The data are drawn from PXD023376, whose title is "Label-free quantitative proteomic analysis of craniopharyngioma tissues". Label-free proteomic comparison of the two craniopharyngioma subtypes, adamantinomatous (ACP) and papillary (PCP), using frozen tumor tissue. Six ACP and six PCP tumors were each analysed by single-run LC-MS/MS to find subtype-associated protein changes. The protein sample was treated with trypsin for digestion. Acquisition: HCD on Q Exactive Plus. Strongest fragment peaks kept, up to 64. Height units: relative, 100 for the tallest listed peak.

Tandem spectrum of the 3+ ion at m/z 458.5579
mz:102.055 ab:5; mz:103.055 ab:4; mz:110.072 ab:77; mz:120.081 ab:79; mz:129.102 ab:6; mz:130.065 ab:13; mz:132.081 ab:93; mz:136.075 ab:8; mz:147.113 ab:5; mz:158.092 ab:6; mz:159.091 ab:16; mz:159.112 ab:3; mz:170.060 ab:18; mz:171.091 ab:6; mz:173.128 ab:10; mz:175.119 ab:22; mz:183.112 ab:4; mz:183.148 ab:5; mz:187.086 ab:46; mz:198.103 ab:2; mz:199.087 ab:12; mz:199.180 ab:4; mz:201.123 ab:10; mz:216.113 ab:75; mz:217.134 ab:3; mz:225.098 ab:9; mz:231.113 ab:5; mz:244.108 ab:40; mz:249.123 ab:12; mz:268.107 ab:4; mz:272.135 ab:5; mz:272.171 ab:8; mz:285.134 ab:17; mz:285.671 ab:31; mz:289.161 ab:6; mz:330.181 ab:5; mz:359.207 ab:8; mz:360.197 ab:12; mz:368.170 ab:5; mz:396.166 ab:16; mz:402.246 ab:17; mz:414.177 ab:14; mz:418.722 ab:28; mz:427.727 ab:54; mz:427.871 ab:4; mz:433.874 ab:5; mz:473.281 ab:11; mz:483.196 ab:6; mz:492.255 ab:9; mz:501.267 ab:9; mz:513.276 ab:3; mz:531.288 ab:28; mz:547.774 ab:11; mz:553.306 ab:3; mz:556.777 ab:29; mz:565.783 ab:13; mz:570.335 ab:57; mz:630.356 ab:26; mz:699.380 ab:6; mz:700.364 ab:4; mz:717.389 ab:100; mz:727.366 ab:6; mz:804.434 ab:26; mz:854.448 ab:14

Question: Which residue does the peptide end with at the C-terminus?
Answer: Arginine, written R.

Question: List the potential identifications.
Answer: GWEFHSVELNR - firm

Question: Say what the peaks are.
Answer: 102.055 (E immonium); 110.072 (H immonium); 120.081 (F immonium); 158.092 (y1-NH3); 159.091 (W immonium); 175.119 (y1); 216.113 (a2); 225.098 (int(HS)); 244.108 (b2); 272.135 (y2-NH3); 285.134 (int(FH)); 289.161 (y2); 396.166 (int(EFH-H2O)); 402.246 (y3); 414.177 (int(EFH)); 418.722 (y7-H2O 2+); 427.727 (y7 2+); 492.255 (y8-H2O 2+); 513.276 (y4-H2O); 531.288 (y4); 556.777 (y9-H2O 2+); 565.783 (y9 2+); 630.356 (y5); 699.380 (y6-H2O); 700.364 (y6-NH3); 717.389 (y6); 854.448 (y7)
Apparently also in the isolation window: ISFPIGQR, 2+, precursor 459.26. Ions: 201.123 (b2); 360.197 (y3); 473.281 (y4); 570.335 (y5); 804.434 (y7)